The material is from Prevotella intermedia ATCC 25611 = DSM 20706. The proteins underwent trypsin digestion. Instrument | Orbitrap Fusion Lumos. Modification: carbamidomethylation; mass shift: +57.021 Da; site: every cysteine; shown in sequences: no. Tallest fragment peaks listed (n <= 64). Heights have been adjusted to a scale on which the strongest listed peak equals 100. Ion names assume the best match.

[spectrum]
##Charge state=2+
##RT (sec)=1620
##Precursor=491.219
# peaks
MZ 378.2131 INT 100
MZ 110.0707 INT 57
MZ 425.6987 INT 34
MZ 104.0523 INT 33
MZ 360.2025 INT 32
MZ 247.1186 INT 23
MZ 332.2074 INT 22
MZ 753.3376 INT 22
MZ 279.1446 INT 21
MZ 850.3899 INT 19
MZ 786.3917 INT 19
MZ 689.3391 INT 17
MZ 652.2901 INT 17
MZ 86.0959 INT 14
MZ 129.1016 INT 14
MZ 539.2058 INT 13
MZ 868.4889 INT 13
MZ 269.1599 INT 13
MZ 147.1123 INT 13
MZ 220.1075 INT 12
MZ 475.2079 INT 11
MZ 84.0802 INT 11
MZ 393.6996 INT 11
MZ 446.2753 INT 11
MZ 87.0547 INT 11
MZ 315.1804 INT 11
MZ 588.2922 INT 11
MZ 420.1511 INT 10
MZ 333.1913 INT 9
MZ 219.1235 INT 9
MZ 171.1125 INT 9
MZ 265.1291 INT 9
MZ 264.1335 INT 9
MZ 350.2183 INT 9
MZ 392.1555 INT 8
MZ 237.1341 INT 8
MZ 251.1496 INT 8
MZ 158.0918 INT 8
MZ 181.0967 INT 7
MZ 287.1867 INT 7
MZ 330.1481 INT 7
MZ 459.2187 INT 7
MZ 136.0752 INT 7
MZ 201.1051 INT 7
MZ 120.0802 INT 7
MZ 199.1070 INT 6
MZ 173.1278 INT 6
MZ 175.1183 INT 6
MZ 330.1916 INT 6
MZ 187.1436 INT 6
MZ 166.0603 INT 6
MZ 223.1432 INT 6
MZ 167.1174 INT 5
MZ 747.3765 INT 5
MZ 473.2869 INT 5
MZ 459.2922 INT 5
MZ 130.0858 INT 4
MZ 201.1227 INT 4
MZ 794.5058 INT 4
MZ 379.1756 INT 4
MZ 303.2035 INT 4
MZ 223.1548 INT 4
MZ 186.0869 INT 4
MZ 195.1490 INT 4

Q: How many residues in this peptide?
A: Residues: 8.

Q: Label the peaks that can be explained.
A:
175.1183  y1
379.1756  y3
539.2058  y4
652.2901  y5
753.3376  y6
850.3899  y7
425.6987  y7^2+
330.1481  b3
158.0918  y1-17
475.2079  y4-64
588.2922  y5-64
689.3391  y6-64
786.3917  y7-64
393.6996  y7-64^2+
201.1051  a2
459.2187  p-64^2+
86.0959  imm. L/I
104.0523  imm. M

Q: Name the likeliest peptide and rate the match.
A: MPTLCGM[Oxidation]R
How sure: high, 99%

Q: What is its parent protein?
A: Glutamine--tRNA ligase (CLI71_03010, A0A2A6EHK1), residues 306 to 313; number of other genes with the same peptide: 13.

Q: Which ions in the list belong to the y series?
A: y1, y3, y4, y5, y6 and y7.

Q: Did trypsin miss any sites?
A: Zero.